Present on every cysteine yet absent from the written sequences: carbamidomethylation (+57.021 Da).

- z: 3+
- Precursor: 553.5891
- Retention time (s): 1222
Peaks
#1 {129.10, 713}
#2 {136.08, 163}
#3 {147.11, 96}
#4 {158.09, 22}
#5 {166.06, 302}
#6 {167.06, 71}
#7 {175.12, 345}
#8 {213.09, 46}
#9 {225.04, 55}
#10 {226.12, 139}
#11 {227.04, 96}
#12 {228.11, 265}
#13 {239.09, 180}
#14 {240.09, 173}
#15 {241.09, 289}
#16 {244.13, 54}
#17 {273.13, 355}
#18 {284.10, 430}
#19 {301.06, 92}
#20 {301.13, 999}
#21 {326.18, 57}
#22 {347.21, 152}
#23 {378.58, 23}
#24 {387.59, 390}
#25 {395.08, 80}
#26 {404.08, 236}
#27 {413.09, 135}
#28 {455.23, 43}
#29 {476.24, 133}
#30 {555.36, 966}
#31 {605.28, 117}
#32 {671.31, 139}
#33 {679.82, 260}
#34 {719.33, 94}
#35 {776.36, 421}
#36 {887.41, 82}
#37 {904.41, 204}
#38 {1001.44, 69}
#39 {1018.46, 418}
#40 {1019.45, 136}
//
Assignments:
| m/z | ion |
|---|---|
| 175.12 | y1 +R |
| 347.21 | y3 +AT |
| 476.24 | y4 +E |
| 605.28 | y5 +E |
| 719.33 | y6 +N |
| 776.36 | y7 +G |
| 904.41 | y8 +Q |
| 1018.46 | y9 +N |
| 679.82 | y12²⁺ +PDK |
| 301.13 | b2 +YH |
| 158.09 | y1-NH3 |
| 1001.44 | y9-NH3 |
| 671.31 | y12-NH3²⁺ |
| 273.13 | a2 |
| 213.09 | PD internal |
| 244.13 | DK internal |
| 455.23 | PDKN internal |
| 136.08 | immonium Y |
Hits:
#1 YHPDKNQGNEEATR, 99%
Monoisotopic mass: 1657.7445 Da
Precursor error: +0.6 ppm
Bond coverage: 9 of 13
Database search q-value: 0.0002
Observed mass: 1657.745 Da
Order not fixed by the main ion series: Y1-H2, P3-K5, A12-T13

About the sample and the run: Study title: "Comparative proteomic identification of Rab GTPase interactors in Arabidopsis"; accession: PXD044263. Organism(s): Arabidopsis thaliana. Sample details: strain: Col-0; material: roots; treatment: naphthyl acetic acid; dose: 5 µM; time: 3 days after treatment (17 days growth); medium: 0.3x Murashige and Skoog, 1% sucrose, liquid; extract: anti-GFP co-immunoprecipitation of crosslinked microsomes. Digestion was done with trypsin. Tandem mass spectra were obtained on Q Exactive.